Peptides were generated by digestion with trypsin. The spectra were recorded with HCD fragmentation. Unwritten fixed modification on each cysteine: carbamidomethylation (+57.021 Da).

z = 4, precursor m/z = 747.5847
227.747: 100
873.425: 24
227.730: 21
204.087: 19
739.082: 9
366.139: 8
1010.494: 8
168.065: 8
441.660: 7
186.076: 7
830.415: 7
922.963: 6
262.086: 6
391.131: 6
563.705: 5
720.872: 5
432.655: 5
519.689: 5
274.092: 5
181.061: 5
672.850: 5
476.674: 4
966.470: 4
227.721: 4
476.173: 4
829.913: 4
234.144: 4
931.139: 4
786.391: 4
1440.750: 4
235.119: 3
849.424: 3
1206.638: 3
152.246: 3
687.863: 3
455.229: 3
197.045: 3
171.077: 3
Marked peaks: 234.144 (y2); 262.086 (b2); 391.131 (b3); 720.872 (y14 2+); 786.391 (y15 2+); 829.913 (y16 2+); 830.415 (y16 2+ iso1); 873.425 (y17 2+); 922.963 (y18 2+); 966.470 (y19 2+); 1206.638 (y12); 1440.750 (y14)
Candidate: NM(ox)ESSSETSSSVSSMPHSSSIANLQTASK, probable, 90%
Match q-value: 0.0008; Neutral mass: 2986.310 Da; Residues the ladder does not order: N1-M2, S4-S10, P16-H17, S18-A27, S28-K29